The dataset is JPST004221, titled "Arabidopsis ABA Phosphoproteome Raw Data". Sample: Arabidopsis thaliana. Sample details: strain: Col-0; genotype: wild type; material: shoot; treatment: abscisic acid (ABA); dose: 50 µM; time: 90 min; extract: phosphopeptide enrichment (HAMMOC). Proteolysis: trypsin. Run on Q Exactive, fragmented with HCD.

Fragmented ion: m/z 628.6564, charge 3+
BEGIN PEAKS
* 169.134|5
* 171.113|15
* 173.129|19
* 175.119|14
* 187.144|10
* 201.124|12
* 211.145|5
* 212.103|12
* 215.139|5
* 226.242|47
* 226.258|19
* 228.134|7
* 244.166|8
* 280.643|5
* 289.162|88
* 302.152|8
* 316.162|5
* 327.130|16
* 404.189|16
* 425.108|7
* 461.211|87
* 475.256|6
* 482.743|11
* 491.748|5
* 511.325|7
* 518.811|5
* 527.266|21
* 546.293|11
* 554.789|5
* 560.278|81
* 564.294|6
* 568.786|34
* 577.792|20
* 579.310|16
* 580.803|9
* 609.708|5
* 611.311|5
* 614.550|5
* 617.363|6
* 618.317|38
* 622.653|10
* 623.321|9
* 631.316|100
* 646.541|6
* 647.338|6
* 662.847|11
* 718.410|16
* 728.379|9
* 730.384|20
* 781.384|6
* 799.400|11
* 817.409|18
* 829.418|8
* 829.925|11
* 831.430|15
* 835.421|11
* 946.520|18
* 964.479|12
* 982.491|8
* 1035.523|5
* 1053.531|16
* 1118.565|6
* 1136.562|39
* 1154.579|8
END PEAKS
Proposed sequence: TPIYATTSFATVAVGN[+0.9840]NR, good, 95%
Elemental formula: C83H130N22O28; Theoretical neutral mass: 1882.9425 Da; Explained intensity: 63%; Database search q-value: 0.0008
Assignments: 175.12 = y1 | 289.16 = y2 | 404.19 = y3 | 461.21 = y4 | 560.28 = y5 | 280.64 = y5++ | 631.32 = y6 | 316.16 = y6++ | 730.38 = y7 | 831.43 = y8 | 1136.56 = y11 | 568.79 = y11++ | 475.26 = b4 | 546.29 = b5 | 647.34 = b6 | 835.42 = b8 | 982.49 = b9 | 1053.53 = b10 | 1154.58 = b11 | 1118.57 = y11-H2O | 817.41 = b8-H2O | 964.48 = b9-H2O | 1035.52 = b10-H2O | 171.11 = a2 | 622.65 = parent-H2O+++ | 173.13 = TV-CO internal | 201.12 = TV internal | 211.15 = PI internal | 228.13 = AVG internal